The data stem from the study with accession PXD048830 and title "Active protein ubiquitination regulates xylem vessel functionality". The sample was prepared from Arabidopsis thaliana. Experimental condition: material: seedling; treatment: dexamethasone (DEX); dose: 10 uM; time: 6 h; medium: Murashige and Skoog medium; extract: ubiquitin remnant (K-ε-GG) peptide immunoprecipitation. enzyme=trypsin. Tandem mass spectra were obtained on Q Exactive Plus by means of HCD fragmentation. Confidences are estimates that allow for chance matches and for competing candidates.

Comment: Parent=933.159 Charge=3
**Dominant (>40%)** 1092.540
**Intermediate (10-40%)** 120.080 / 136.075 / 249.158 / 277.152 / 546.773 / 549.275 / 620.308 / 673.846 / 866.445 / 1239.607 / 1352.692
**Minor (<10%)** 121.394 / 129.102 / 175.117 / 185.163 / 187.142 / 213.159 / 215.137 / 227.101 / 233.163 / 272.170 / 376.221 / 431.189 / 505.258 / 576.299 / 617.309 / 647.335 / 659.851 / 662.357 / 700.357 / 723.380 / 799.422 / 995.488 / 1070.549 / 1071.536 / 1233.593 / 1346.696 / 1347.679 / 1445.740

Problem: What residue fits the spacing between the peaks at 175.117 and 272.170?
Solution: The gap comes to 97.053. The residue that fits is proline (P), residue mass 97.053.

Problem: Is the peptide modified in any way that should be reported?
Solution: Yes, list a diglycine remnant of ubiquitin on K8.

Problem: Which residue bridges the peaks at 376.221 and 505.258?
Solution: With a residue mass of 129.043, glutamate (E) matches the gap of 129.037.

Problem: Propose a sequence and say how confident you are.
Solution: YIVEAASK(gg)GAELVLFPEGFIGGYPR
Probability correct: 99%
Competing matches: none close

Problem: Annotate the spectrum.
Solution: 175.117 y1, 272.170 y2, 549.275 y5, 662.357 y6, 866.445 y8, 995.488 y9, 1092.540 y10, 546.773 y10²⁺, 1239.607 y11, 620.308 y11²⁺, 1352.692 y12, 277.152 b2, 376.221 b3, 505.258 b4, 576.299 b5, 647.335 b6, 1233.593 b11, 617.309 b11²⁺, 1346.696 b12, 673.846 b12²⁺, 723.380 b13²⁺, 249.158 a2, 185.163 IV-CO internal, 213.159 IV internal, 227.101 PE internal, 431.189 FPEG internal, 120.080 F immonium, 136.075 Y immonium

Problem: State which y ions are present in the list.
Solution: y1, y2, y5, y6, y8, y9, y10, y11 and y12.

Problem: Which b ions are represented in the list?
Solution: b2, b3, b4, b5, b6, b11, b12 and b13.

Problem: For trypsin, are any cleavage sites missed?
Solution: The peptide contains none.